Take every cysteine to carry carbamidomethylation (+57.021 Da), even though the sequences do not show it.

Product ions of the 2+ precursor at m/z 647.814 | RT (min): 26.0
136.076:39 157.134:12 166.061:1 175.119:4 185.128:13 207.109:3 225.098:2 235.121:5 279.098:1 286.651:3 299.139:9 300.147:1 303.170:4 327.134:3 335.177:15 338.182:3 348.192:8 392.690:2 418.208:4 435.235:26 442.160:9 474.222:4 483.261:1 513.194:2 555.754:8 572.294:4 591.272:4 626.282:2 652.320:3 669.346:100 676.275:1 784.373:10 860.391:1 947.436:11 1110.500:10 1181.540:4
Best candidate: LAYYDPHPYR
Confidence in the match: near certain, 99%
Other possibilities: none in contention
Molecular formula: C62H83N15O16
Calculated mass: 1293.6142 Da
Intensity explained: 95%
Bond coverage: 9 of 9
Neutral mass: 1293.613 Da
Annotation:
175.119: y(1)
338.182: y(2)
435.235: y(3)
572.294: y(4)
669.346: y(5)
335.177: y(5)++
784.373: y(6)
392.690: y(6)++
947.436: y(7)
474.222: y(7)++
1110.500: y(8)
555.754: y(8)++
1181.540: y(9)
591.272: y(9)++
185.128: b(2)
348.192: b(3)
626.282: b(5)
860.391: b(7)
418.208: y(3)-NH3
652.320: y(5)-NH3
157.134: a(2)
235.121: PH internal
279.098: YD internal
299.139: YY-CO internal
327.134: YY internal
442.160: YYD internal
513.194: AYYD internal
136.076: imm Y

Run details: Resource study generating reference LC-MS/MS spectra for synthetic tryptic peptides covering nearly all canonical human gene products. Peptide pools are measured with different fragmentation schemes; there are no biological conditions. Conditions of this sample: run type: standard. The fragmentation method was HCD. Origin: chemical peptide synthesis.